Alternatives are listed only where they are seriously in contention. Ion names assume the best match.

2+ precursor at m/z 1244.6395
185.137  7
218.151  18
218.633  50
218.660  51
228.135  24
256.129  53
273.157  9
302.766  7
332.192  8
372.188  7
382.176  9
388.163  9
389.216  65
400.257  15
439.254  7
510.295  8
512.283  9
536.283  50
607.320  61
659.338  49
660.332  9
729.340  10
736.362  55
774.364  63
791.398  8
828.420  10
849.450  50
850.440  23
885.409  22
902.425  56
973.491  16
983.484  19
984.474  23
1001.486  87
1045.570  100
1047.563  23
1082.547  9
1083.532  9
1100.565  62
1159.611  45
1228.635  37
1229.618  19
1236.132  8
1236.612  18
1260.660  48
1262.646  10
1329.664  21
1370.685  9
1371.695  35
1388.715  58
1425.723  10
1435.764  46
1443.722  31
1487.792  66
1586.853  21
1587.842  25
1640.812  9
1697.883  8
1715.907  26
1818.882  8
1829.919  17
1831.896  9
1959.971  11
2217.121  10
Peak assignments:
* 218.151 = y2
* 332.192 = y3
* 389.216 = y4
* 536.283 = y5
* 607.320 = y6
* 736.362 = y7
* 849.450 = y8
* 1045.570 = y10
* 1159.611 = y11
* 1260.660 = y12
* 1388.715 = y13
* 1487.792 = y14
* 1586.853 = y15
* 1829.919 = y17
* 273.157 = b2
* 659.338 = b6
* 774.364 = b7
* 902.425 = b8
* 1001.486 = b9
* 1100.565 = b10
* 1228.635 = b11
* 1329.664 = b12
* 1443.722 = b13
* 372.188 = y4-NH3
* 1371.695 = y13-NH3
* 1697.883 = y16-NH3
* 256.129 = b2-NH3
* 512.283 = b5-H2O
* 885.409 = b8-NH3
* 983.484 = b9-H2O
* 984.474 = b9-NH3
* 1082.547 = b10-H2O
* 1083.532 = b10-NH3
* 973.491 = a9
* 1236.132 = precursor-NH3++
* 228.135 = int(QV)
* 439.254 = int(PVLE)
* 510.295 = int(PVLEA)
Likeliest peptide: SK[Carbamidomethyl]GSLEDQVVQTNPVLEAFGNAK
Estimated probability: 70%
Lower-ranked matches: nothing close
Neutral mass: 2487.264 Da

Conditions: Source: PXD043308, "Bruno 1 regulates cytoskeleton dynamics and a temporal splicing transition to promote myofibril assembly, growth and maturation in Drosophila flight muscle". Sampled organism(s): Drosophila melanogaster. Sample details: material: flight muscle. Proteins were cut into peptides with trypsin. Acquisition details: instrument Q Exactive HF, fragmentation HCD.